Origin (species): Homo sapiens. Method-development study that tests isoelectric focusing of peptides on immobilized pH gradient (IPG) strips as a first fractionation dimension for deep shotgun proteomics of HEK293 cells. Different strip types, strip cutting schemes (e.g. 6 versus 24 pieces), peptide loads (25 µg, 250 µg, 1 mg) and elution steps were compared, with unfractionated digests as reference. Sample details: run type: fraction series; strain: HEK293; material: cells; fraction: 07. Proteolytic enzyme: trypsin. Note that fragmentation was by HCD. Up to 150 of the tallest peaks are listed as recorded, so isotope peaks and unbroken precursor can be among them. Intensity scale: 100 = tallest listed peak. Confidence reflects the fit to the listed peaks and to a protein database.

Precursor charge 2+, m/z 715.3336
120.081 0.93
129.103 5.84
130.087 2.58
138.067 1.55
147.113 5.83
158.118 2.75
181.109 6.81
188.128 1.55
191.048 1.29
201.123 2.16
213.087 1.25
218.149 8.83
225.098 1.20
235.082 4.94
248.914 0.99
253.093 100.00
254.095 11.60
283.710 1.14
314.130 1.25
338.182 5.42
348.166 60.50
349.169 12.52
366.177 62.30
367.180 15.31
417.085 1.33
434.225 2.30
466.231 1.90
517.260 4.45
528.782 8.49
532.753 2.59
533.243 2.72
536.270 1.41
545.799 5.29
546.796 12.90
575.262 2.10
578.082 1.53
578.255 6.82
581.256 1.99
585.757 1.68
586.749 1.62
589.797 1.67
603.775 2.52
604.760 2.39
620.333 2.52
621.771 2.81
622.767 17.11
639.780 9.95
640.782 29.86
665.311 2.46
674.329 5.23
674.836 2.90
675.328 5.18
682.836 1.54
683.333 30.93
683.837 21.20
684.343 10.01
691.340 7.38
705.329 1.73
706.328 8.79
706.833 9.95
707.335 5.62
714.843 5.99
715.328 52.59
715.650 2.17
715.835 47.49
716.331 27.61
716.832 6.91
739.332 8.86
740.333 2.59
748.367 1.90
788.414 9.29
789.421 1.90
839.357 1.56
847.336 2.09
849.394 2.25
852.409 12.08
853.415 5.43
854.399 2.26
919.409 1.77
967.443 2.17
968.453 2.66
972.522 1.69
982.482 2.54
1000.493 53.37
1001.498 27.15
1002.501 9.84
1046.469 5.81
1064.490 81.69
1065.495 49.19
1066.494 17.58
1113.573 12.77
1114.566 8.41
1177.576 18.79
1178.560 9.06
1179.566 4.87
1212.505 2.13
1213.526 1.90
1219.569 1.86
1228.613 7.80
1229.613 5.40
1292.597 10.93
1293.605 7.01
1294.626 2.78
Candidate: HDIPDLGTM[Oxidation]SEAK, probability 99%
Monoisotopic mass: 1428.6555 Da; Precursor mass error: -2.0 ppm; Intensity explained: 69%; Bonds covered: 11 of 12; Protein match: U3 small nucleolar ribonucleoprotein protein IMP4 (IMP4, Q96G21); Species: Homo sapiens
Fragment matches: 129.103 y1-H2O, 130.087 y1-NH3, 147.113 y1, 201.123 y2-NH3, 213.087 internal-PD, 218.149 y2, 225.098 a2, 235.082 b2-H2O, 253.093 b2, 254.095 b2 isotope, 338.182 a3, 348.166 b3-H2O, 349.169 b3-H2O isotope, 366.177 b3, 367.180 b3 isotope, 434.225 y4, 517.260 y5-CH4SO, 532.753 y10^2, 533.243 b10-H2O^2, 578.255 b5, 581.256 y5, 675.328 y7-CH4SO, 683.333 p-CH4SO^2, 683.837 p-CH4SO^2 isotope, 684.343 p-CH4SO^2 2nd isotope, 691.340 b6, 706.328 p-H2O^2, 706.833 p-NH3^2, 707.335 p-NH3^2 isotope, 739.332 y7, 740.333 y7 isotope, 748.367 b7, 788.414 y8-CH4SO, 789.421 y8-CH4SO isotope, 849.394 b8, 852.409 y8, 853.415 y8 isotope, 967.443 y9, 1000.493 y10-CH4SO, 1001.498 y10-CH4SO isotope, 1002.501 y10-CH4SO 2nd isotope, 1046.469 y10-H2O, 1064.490 y10, 1065.495 y10 isotope, 1066.494 y10 2nd isotope, 1113.573 y11-CH4SO, 1177.576 y11, 1212.505 b11, 1292.597 y12, 1293.605 y12 isotope